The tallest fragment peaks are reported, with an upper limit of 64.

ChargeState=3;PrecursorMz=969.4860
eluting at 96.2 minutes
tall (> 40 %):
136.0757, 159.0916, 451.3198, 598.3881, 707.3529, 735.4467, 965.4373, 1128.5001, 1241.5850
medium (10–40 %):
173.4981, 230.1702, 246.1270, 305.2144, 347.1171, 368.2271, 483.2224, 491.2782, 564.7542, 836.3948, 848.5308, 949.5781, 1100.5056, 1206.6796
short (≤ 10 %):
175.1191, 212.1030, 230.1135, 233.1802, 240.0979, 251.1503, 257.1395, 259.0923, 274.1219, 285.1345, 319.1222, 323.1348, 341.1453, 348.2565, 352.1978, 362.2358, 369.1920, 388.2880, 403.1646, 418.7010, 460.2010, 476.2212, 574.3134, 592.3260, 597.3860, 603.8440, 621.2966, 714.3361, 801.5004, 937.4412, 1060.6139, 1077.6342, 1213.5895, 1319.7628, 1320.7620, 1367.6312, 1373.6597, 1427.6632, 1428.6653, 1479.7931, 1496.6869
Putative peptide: [TMTpro]-GETDEEYLWC[Carbamidomethyl]IEQTLHFK[TMTpro], 0.99
Modified residues: a TMTpro tag on the N-terminus, carbamidomethylation on C10 and a TMTpro tag on K18
Formula: C119[13C]14H198N26[15N]4O40S
Calculated mass: 2905.4453 Da
Precursor error: -3.2 ppm
Bonds covered: 17 of 17
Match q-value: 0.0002
From protein: Adenosylhomocysteinase (Ahcy, P10760)
Protein positions: 104-121
Taxon: Rattus norvegicus
Observed mass: 2905.436 Da
Residues whose order the peaks leave open: none
Peak annotations: 451.3198 -> y1, 598.3881 -> y2, 735.4467 -> y3, 368.2271 -> y3^2, 848.5308 -> y4, 949.5781 -> y5, 1077.6342 -> y6, 1206.6796 -> y7, 603.8440 -> y7^2, 1319.7628 -> y8, 1479.7931 -> y9, 362.2358 -> b1, 491.2782 -> b2, 592.3260 -> b3, 707.3529 -> b4, 836.3948 -> b5, 965.4373 -> b6, 1128.5001 -> b7, 1241.5850 -> b8, 1427.6632 -> b9, 1060.6139 -> y6-17, 574.3134 -> b3-18, 937.4412 -> a6, 1100.5056 -> a7, 1213.5895 -> a8, 212.1030 -> int QT-18, 230.1135 -> int QT, 246.1270 -> int C[Carbamidomethyl]I-28, 251.1503 -> int LH, 257.1395 -> int HF-28, 259.0923 -> int EE, 274.1219 -> int C[Carbamidomethyl]I, 285.1345 -> int HF, 319.1222 -> int WC[Carbamidomethyl]-28, 347.1171 -> int WC[Carbamidomethyl], 352.1978 -> int TLH, 403.1646 -> int C[Carbamidomethyl]IE, 460.2010 -> int LWC[Carbamidomethyl], 136.0757 -> imm(Y), 159.0916 -> imm(W), 305.2144 -> tag ion, 1320.7620 -> y8 iso1, 1428.6653 -> b9 iso1

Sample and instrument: The specimen is from Rattus norvegicus. Recorded for this sample: material: whole brain. The digest was prepared with trypsin. Mass spectrometer Orbitrap Fusion, fragmentation HCD.